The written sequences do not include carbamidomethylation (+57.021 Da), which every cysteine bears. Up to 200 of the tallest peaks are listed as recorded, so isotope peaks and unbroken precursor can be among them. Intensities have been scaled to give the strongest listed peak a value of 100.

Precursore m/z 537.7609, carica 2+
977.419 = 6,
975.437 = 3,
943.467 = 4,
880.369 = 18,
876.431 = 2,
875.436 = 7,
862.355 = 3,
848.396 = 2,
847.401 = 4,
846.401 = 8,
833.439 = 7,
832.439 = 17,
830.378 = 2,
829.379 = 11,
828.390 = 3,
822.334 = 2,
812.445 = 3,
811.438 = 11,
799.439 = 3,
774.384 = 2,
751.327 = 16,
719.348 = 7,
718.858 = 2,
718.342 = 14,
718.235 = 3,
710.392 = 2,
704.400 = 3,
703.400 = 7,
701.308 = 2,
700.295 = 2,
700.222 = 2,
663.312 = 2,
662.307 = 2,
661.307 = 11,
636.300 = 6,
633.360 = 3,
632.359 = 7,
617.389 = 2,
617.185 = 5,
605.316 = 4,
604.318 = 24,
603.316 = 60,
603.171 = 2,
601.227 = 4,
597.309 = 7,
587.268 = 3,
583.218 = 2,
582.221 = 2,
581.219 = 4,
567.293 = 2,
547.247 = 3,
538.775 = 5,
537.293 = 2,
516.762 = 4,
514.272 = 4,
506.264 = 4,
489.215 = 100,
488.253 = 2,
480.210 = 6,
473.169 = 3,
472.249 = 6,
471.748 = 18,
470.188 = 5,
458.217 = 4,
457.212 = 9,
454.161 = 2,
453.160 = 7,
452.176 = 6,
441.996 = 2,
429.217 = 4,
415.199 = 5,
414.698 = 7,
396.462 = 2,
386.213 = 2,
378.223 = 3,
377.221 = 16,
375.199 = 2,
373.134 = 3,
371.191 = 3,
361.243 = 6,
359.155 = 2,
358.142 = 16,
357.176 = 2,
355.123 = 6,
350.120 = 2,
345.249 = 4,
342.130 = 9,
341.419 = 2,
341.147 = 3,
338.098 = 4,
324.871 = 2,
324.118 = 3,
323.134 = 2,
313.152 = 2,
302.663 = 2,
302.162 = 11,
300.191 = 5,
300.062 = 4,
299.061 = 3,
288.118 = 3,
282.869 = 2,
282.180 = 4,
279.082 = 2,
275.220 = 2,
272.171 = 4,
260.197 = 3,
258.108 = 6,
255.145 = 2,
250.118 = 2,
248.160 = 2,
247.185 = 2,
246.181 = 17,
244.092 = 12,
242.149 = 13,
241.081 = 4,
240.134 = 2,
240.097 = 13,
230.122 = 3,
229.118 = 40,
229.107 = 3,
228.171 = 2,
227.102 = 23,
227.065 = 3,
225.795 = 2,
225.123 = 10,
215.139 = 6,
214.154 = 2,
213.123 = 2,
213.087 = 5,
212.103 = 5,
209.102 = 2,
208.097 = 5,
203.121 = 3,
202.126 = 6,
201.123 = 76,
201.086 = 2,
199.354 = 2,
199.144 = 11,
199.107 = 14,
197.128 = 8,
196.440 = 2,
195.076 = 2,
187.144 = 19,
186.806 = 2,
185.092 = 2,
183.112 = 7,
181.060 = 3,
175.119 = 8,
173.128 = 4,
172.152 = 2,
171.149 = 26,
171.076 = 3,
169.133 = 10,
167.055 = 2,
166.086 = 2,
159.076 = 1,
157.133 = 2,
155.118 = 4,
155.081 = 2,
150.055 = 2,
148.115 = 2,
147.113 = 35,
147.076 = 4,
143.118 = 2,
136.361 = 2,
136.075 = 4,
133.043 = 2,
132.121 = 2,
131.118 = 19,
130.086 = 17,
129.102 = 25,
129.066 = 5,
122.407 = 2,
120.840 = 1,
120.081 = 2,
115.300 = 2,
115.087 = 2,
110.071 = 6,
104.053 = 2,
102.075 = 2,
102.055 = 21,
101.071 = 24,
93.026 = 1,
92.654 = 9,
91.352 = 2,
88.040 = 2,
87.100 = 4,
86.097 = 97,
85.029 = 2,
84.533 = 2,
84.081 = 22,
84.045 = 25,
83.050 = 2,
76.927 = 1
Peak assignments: imm. E-18 at 84.045; imm. K-17 at 84.081; imm. D at 88.040; imm. Q at 101.071; imm. E at 102.055; imm. Q M+1 at 102.075; imm. M at 104.053; y1-18 at 129.102; y1-17 at 130.086; y1 at 147.113; y1 M+1 at 148.115; a2 at 201.123; a2 M+1 at 202.126; y2-18 at 228.171; b2 at 229.118; b2 M+1 at 230.122; y2 at 246.181; y2 M+1 at 247.185; y5^2 at 302.162; y5^2 M+1 at 302.663; internal DPE-18 at 324.118; internal QDP at 341.147; internal DPE at 342.130; internal EQD-18 at 355.123; b3 at 357.176; internal PEM at 358.142; internal EQD at 373.134; y3 at 377.221; y3 M+1 at 378.223; y7-18^2 at 414.698; y7-18^2 M+1 at 415.199; internal PEMV at 457.212; internal PEMV M+1 at 458.217; internal EQDP at 470.188; internal DPEM at 473.169; y4-18 at 488.253; y4 at 506.264; y5 at 603.316; y5 M+1 at 604.318; y6 at 718.342; y6 M+1 at 719.348; y7-18 at 828.390; y7-17 at 829.379; y7-17 M+1 at 830.378; y7 at 846.401; y7 M+1 at 847.401; y7 M+2 at 848.396; y8 at 975.437
Suggested sequence: VEQDPEMVK 99%
Modified residues: none
Mass error: +0.9 ppm
Bond coverage: 8 of 8
Protein: Envoplakin a (evpla, A0A671YGU6)
Location: 1055-1063
Organism: Sparus aurata
Order not fixed by the main ion series: none
Another precursor seems to contribute: VVTIM(+15.99)QNPR [z=2] - y1 at 175.119; b2 at 199.144; y2 at 272.171; b3 at 300.191; y3 at 386.213; y4 at 514.272; y5 at 661.307; y7 at 875.436

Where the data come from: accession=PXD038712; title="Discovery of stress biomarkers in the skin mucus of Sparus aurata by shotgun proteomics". The sample is from Sparus aurata. Experimental condition: material: skin mucus; treatment: hypoxia. The proteins had been digested by trypsin. Instrument | Q Exactive.